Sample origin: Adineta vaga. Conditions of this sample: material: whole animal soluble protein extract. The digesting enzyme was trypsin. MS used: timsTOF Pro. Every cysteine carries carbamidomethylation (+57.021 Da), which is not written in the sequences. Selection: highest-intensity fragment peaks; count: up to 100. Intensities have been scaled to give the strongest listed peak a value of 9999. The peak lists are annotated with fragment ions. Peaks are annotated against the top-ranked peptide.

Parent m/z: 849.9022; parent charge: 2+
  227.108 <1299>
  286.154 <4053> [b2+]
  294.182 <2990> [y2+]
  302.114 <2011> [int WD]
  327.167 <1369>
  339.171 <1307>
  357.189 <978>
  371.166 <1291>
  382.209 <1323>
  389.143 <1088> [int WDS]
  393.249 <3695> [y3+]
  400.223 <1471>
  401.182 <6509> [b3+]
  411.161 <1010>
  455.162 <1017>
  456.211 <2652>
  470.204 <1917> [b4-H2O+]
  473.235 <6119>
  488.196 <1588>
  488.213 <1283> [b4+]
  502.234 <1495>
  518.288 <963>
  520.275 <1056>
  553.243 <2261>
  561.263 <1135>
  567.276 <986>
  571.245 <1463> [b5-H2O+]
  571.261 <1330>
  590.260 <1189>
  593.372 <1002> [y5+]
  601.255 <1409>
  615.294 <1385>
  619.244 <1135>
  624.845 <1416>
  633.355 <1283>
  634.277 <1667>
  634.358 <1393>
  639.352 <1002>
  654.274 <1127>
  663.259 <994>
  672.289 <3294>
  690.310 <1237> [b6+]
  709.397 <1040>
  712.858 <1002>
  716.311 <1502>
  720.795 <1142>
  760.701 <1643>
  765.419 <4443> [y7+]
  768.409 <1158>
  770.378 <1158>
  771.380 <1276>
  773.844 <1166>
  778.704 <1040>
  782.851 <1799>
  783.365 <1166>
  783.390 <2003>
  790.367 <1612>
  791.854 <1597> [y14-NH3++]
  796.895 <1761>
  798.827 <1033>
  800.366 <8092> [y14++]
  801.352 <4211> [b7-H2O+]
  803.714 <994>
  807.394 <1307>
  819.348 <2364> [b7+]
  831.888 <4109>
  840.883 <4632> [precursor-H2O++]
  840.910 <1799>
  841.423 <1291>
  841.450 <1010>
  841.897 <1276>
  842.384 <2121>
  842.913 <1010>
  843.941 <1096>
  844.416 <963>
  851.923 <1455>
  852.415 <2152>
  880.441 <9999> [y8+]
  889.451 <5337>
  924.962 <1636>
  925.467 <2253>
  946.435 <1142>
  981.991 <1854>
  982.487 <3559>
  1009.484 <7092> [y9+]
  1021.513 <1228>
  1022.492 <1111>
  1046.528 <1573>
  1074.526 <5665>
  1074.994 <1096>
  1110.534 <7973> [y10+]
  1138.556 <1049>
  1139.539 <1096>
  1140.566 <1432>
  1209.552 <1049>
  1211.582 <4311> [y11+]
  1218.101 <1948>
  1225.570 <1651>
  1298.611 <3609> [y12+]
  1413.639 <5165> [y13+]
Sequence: VWDSTTEN(deam)GDTVVFK
Reliability: high, 99%
Mods: deamidation on N8; Monoisotopic mass: 1697.7784 Da; Share of listed intensity explained: 42%; Cleavages seen: 11 of 14; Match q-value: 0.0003; Neutral mass: 1697.790 Da; Order not shown by the fragments: G9-D10, T11-V12, F14-K15